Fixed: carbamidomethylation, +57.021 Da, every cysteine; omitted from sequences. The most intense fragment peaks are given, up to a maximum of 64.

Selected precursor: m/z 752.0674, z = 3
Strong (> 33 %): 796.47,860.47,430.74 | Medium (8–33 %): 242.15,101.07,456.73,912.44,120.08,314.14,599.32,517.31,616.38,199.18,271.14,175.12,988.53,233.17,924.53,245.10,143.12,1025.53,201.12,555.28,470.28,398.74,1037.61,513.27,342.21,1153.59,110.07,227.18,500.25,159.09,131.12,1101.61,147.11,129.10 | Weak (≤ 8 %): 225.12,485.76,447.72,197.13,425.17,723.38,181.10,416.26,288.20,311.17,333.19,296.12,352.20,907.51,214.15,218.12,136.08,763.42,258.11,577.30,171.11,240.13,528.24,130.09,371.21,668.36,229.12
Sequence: VK[GG]QEPTDIQLQPM[Oxidation]VTQLR
How sure: 0.99
Next best: -
Molecular formula: C96H164N28O32S | Calculated monoisotopic mass: 2253.1787 Da | Share of listed intensity explained: 75% | Bonds covered: 14 of 17 | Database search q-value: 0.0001 | Precursor neutral mass: 2253.180 Da
Peak assignments: {"175.12": "y1", "288.20": "y2", "416.26": "y3", "517.31": "y4", "616.38": "y5", "763.42": "y6", "860.47": "y7", "430.74": "y7++", "988.53": "y8", "1101.61": "y9", "342.21": "b2", "470.28": "b3", "599.32": "b4", "912.44": "b7", "456.73": "b7++", "1025.53": "b8", "513.27": "b8++", "1153.59": "b9", "577.30": "b9++", "796.47": "y7-CH4SO", "398.74": "y7-CH4SO++", "924.53": "y8-CH4SO", "485.76": "y8-H2O++", "1037.61": "y9-CH4SO", "447.72": "b7-H2O++", "201.12": "int(VT)", "214.15": "int(IQ-CO)", "229.12": "int(DI)", "242.15": "int(IQ)", "245.10": "int(PM[Oxidation])", "258.11": "int(QE)", "296.12": "int(PTD-H2O)", "314.14": "int(PTD)", "371.21": "int(K[GG]Q)", "500.25": "int(K[GG]QE)", "555.28": "int(PTDIQ)", "668.36": "int(PTDIQL)", "101.07": "imm(Q)"}

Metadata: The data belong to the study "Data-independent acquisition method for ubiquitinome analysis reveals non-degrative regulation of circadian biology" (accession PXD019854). Organism of origin: Homo sapiens. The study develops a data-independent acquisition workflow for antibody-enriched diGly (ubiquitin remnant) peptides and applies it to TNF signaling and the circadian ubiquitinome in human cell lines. Sample conditions: strain: U2OS; material: cells; treatment: MG132 (proteasome inhibitor); dose: 10 µM; time: 4 h; medium: DMEM with 10% fetal bovine serum; extract: diGly (K-ε-GG) antibody enrichment; fraction: pool P1. Digested with trypsin. The measurements used Q Exactive as the mass spectrometer and HCD for fragmentation.